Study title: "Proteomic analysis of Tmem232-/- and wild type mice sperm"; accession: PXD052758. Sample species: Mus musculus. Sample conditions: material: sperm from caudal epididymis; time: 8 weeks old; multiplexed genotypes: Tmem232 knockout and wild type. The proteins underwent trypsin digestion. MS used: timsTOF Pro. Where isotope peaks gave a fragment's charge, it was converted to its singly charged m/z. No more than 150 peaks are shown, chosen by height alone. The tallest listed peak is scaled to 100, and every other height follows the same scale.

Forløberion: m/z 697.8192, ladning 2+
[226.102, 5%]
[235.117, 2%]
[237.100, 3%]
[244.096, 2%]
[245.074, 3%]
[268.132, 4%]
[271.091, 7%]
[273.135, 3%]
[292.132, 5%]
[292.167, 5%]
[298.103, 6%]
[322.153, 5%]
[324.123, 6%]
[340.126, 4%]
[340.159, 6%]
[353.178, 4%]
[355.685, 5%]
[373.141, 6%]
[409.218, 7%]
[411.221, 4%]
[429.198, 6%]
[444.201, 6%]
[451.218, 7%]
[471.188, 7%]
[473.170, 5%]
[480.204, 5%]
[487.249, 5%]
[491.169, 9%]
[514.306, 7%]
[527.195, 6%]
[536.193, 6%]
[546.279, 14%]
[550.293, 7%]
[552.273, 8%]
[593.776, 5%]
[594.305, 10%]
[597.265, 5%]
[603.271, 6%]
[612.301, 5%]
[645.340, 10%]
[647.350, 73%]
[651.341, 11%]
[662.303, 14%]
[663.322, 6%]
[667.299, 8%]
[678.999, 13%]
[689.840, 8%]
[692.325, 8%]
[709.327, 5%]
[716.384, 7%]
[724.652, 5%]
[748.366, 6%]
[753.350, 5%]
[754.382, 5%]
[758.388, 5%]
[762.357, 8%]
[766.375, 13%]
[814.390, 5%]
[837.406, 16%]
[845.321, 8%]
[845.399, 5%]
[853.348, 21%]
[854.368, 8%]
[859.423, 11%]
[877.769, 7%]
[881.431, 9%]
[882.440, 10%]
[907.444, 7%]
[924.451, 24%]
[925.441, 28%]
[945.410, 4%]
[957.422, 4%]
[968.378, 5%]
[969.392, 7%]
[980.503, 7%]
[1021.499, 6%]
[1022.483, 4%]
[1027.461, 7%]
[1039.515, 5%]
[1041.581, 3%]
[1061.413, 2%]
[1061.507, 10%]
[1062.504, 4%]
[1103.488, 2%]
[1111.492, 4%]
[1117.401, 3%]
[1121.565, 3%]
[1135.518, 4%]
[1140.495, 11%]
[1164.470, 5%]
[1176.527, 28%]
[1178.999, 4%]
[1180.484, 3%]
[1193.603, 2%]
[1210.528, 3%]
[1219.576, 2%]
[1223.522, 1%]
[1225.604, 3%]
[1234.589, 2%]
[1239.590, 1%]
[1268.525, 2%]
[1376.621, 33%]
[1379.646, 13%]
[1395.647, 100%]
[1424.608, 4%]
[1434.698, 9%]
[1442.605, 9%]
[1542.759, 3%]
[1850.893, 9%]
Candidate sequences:
1. GAEDYPDPPLPHS	55%
2. other	45%
Neutral mass: 1393.624 Da
Explained peaks: 322.153 (y3-H2O) | 340.159 (y3) | 536.193 (b5) | 550.293 (y5) | 647.350 (y6) | 845.321 (b8) | 859.423 (y8) | 1022.483 (y9)